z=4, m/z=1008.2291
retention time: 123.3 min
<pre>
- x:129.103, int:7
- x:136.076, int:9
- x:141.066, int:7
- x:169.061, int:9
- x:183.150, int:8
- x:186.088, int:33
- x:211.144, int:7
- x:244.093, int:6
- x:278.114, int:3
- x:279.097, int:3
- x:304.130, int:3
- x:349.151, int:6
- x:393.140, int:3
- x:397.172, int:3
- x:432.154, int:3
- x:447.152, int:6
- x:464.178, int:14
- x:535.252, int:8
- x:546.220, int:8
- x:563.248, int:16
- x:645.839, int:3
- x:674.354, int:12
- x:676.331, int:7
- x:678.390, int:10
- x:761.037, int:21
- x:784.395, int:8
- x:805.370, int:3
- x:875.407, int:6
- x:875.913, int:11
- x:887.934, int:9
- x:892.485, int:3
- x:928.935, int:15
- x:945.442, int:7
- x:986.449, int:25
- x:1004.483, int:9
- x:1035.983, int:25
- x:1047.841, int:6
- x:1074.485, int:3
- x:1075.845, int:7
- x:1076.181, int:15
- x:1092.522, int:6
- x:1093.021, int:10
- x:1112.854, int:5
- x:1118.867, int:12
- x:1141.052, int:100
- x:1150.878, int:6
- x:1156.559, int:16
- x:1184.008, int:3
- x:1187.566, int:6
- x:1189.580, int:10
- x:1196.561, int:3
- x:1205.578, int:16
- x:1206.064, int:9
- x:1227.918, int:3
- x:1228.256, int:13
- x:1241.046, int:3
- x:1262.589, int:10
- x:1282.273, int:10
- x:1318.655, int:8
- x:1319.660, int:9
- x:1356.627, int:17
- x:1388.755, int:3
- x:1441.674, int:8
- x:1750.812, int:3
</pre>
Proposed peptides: {"ANYDVLESQKGIGMNEPLVDC(+57.02)EGYPRSDVDLYQVR": "99%"}
Formula: C173H269N47O60S2
Monoisotopic mass: 4028.8884 Da
Protein: 26S proteasome non-ATPase regulatory subunit 9 (PSMD9, O00233)
Location: 39-73
Organism: Homo sapiens
Observed mass: 4028.887 Da
Residues whose order the peaks leave open: A1-N2, S8-K10, G13-M14, N15-E16, C21-E22, G23-Y24, P25-D28, V29-D30, L31-R35
Assignments: immonium Y (136.076); b2-NH3 (169.061); PL-CO internal (183.150); b2 (186.088); PL internal (211.144); NE internal (244.093); NY internal (278.114); YD internal (279.097); b3 (349.151); NYD internal (393.140); GMNE internal (432.154); b4-NH3 (447.152); b4 (464.178); a5 (535.252); b5-NH3 (546.220); b5 (563.248); y11++ (674.354); b6 (676.331); y5 (678.390); y19+++ (761.037); y13++ (784.395); b7 (805.370); b16++ (875.407); b16++ iso1 (875.913); y7 (892.485); y15++ (928.935); y16++ (986.449); y17++ (1035.983); y28+++ (1075.845); y28+++ iso1 (1076.181); y18++ (1092.522); y18++ iso1 (1093.021); y29+++ (1118.867); y19++ (1141.052); y30+++ (1156.559); b11-H2O (1187.566); y31+++ (1189.580); y20-H2O++ (1196.561); b11 (1205.578); y32+++ (1227.918); y21++ (1262.589); y33+++ (1282.273); b12 (1318.655); b12 iso1 (1319.660); y23++ (1356.627); y25++ (1441.674)

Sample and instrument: Organism(s): Homo sapiens. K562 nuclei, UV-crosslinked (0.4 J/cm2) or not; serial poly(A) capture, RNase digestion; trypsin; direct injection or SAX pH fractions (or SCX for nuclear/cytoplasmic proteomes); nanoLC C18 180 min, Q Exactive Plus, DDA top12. Sample conditions: strain: K562; material: cytoplasmic fraction; extract: total protein; method: nanoLC-MS/MS Q Exactive Plus, data-dependent. Peptides were produced with trypsin as the protease. The experiment used HCD for fragmentation.